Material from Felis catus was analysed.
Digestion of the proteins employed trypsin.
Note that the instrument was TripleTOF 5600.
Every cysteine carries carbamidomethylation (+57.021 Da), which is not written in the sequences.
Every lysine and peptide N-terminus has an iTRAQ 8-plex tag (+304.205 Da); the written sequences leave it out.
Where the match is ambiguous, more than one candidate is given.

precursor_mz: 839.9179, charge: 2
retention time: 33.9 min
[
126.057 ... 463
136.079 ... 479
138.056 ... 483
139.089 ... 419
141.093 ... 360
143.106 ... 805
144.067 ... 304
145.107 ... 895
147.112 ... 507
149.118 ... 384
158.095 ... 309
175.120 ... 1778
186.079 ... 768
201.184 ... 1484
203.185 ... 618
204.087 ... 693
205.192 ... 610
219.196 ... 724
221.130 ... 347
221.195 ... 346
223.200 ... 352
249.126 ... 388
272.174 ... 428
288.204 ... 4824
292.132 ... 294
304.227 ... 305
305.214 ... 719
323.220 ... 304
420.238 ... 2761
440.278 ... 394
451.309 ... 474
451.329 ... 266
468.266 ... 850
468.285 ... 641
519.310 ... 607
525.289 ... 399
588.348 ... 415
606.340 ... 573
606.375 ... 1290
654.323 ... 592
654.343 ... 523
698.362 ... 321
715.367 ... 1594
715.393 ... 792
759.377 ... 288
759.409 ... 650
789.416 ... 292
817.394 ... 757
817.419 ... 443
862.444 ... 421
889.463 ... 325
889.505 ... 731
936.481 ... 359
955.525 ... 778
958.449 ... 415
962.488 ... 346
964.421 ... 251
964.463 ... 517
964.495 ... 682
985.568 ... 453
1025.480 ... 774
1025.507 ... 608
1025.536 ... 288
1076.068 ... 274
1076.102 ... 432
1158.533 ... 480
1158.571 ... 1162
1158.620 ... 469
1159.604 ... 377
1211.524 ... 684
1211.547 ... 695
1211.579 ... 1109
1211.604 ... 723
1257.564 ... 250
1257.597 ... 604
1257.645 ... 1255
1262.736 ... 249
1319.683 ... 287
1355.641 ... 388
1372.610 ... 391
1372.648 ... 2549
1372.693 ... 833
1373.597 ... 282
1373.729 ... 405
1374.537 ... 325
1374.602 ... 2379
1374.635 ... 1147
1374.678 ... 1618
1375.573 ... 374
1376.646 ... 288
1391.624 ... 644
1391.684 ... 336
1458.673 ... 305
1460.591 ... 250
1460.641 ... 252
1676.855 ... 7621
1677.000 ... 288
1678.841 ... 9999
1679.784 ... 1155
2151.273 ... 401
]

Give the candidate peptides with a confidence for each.
* YGEYFPGTGDLR [99%]

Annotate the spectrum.
- 1678.841: parent
- 288.204: y2
- 175.120: y1
- 715.367: y7
- 1211.579: y11
- 817.394: b4
- 305.214: whole tag
- 1391.624: b10
- 468.285: b1
- 1025.507: y9
- 654.343: b3
- 964.463: b5
- 862.444: y8
- 525.289: b2
- 440.278: a1
- 936.481: a5
- 158.095: y1-17
- 789.416: a4

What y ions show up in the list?
y1, y2, y7, y8, y9 and y11.

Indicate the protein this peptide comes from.
Histone deacetylase 2 (HDAC2, A0ABI7X931), residues 202 to 213; it is shared, with other genes numbering 1.

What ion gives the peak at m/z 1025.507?
m/z 1025.507 is y9: the last 9 residues (YFPGTGDLR), charge 1+.

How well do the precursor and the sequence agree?
The calculated m/z comes out at 839.9225, for an error of -5.5 ppm.